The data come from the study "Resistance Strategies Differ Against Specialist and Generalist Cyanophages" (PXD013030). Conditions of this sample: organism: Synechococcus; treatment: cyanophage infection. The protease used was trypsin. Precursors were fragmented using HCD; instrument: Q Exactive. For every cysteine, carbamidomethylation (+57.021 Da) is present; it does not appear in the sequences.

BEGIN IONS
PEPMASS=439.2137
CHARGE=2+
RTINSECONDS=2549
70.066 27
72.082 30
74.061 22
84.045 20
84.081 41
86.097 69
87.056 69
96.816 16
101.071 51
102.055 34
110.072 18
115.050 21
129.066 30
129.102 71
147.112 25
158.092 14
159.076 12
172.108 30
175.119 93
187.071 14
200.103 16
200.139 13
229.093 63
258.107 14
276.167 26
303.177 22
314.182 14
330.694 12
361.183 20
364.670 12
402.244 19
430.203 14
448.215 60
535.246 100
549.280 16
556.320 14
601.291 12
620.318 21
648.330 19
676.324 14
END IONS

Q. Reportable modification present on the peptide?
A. Yes, the peptide carries oxidation on M5.

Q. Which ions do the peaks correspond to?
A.
mz,ion
175.119,y1+
303.177,y2+
402.244,y3+
549.280,y4+
620.318,y5+
129.066,b2+
258.107,b3+
158.092,y1-NH3+
556.320,y5-CH4SO+
101.071,a2+
430.203,parent-H2O++
72.082,imm(V)
84.045,imm(E-H2O)
102.055,imm(E)

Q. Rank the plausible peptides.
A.
  AGEAM[+15.9949]VQR, probability 95%

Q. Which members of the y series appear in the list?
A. y1, y2, y3, y4 and y5.

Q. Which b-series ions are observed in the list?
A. b2 and b3.

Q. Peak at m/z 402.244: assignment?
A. m/z 402.244: y3+, the last 3 residues (VQR), charge 1+.

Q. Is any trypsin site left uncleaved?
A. No missed sites.